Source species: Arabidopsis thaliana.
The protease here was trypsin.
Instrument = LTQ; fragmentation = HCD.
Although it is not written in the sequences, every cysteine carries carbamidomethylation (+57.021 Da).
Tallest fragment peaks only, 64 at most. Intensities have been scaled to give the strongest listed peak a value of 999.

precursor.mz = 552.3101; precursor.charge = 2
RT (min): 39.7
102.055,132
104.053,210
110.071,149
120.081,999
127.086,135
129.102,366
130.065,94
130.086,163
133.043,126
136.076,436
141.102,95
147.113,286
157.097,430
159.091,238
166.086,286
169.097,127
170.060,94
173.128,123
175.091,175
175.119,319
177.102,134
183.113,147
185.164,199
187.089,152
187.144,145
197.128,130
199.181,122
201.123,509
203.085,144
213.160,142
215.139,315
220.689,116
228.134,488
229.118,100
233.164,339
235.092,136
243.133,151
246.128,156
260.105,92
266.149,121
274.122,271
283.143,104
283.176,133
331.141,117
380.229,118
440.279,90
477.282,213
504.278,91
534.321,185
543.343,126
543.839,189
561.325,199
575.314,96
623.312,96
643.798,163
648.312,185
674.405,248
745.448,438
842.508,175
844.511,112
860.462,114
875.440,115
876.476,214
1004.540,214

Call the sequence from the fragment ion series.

Neutral precursor mass: 1102.606 Da, from m/z 552.3101 at charge 2+.

y series (read from the C-terminus; start 19.018, water plus a proton):
y1 147.113: +128.095 = K
y? 561.325: +414.212 = a gap that this step does not resolve
y? 674.405: +113.080 = L/I
y? 745.448: +71.043 = A
y? 876.476: +131.028 = M
y? 1004.540: +128.064 = a mass that would fit Q, or A + G
Subtracting the last y ion from MH+: 99.07 = V

Series: b; read from: N-terminus; start: a proton (1.007):
b? 157.097: +156.090 = a mass that would fit R, or G + V
b? 228.134: +71.037 = A

Joining the ladders at b 157.097 and y 1004.540: 57.02 = G

What the steps support is VGAMAL(414.212 Da)K; they leave the rest open. L is written for L/I.

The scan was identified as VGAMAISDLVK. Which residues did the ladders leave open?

SDLV accounts for the 414.212 gap (calc. 414.211).
Its calculated mass is 1102.606 Da, and the precursor gives 1102.606.

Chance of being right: 99%
Peaks accounted for: 147.113 [y1], 561.325 [y5], 674.405 [y6], 745.448 [y7], 876.476 [y8], 1004.540 [y10], 157.097 [b2], 228.134 [b3], 130.086 [y1-NH3], 129.102 [a2], 260.105 [int(GAM)], 274.122 [int(AMA)], 331.141 [int(GAMA)], 104.053 [imm M]